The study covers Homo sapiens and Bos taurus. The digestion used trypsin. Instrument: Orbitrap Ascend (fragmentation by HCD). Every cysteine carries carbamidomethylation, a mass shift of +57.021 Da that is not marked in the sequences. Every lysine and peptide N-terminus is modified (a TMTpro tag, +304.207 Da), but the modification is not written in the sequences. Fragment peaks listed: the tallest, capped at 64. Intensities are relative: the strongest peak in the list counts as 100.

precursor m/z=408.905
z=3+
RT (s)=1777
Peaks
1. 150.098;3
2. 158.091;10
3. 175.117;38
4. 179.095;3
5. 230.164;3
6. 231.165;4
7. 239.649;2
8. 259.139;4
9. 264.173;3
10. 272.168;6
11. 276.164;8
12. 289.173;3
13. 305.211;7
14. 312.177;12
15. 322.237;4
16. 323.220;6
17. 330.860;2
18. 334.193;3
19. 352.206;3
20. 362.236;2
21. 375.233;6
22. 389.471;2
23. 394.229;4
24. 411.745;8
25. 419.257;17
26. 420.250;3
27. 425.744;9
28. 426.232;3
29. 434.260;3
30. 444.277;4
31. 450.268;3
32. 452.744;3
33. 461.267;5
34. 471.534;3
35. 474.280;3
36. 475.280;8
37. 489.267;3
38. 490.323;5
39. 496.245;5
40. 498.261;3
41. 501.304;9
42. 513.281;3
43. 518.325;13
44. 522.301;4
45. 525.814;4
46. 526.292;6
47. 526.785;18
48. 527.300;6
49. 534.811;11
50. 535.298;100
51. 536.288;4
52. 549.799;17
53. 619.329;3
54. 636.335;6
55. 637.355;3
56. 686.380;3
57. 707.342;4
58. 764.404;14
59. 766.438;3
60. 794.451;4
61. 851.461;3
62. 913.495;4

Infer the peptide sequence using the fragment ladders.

Converting the precursor at m/z 408.905 (3+) to neutral mass gives 1223.693 Da.

Reading from the C-terminal end, the y series starts at water plus a proton (19.018):
y1 175.117: +156.099 = R
y2 276.164: +101.047 = T
y3 375.233: +99.069 = V
y4 522.301: +147.068 = F
y5 636.335: +114.034 = N
y 764.404: +128.069 = a gap that may be Q, or A + G (this step gives no order)
End of the y ladder to MH+: 460.30 = R with the terminal +304.21

That gives R(128.069 Da)NFVTR; these steps do not settle the rest.

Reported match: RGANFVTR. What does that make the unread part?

GA weighs 128.059, for the gap of 128.069.
Whole peptide: calculated 1223.706 Da, measured 1223.693.

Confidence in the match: near certain
Peak annotations: 175.117: y1; 764.404: y7; 518.325: b2; 158.091: y1-NH3; 501.304: b2-NH3; 425.744: b5^2; 276.164: y2; 475.280: b6^2; 305.211: cleaved tag; 375.233: y3; 636.335: y5; 525.814: b7^2; 522.301: y4; 259.139: y2-NH3; 231.165: b1^2; 619.329: y5-NH3; 686.380: b4-NH3; 352.206: b4^2